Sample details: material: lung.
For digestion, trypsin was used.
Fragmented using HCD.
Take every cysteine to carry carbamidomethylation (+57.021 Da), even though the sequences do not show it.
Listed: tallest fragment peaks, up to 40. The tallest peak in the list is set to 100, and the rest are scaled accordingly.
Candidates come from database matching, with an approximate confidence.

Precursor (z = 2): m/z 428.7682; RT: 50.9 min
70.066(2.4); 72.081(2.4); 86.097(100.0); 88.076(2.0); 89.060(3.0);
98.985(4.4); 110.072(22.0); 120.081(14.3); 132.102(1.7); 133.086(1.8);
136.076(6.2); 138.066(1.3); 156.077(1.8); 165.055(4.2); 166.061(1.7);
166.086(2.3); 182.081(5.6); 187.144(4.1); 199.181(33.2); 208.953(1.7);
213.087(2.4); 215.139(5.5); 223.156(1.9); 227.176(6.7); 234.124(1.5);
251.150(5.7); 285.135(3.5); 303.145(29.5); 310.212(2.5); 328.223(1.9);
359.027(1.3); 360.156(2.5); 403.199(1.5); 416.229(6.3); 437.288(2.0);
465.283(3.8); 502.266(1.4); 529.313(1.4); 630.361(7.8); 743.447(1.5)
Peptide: LLTIIHF
Reliability: firm
Alternatives: n/a
Modifications: none; Chemical formula: C43H69N9O9; Calculated mass: 855.5218 Da; Matched intensity: 83%; Order taken from the database: none
Labelled peaks: 86.097 imm. L/I | 110.072 imm. H | 120.081 imm. F | 166.086 y1 | 187.144 LT-CO internal | 199.181 a2 | 215.139 LT internal | 223.156 IH-CO internal | 227.176 b2 | 251.150 IH internal | 285.135 y2-H2O | 303.145 y2 | 310.212 b3-H2O | 328.223 b3 | 416.229 y3 | 465.283 TIIH internal | 529.313 y4 | 630.361 y5 | 743.447 y6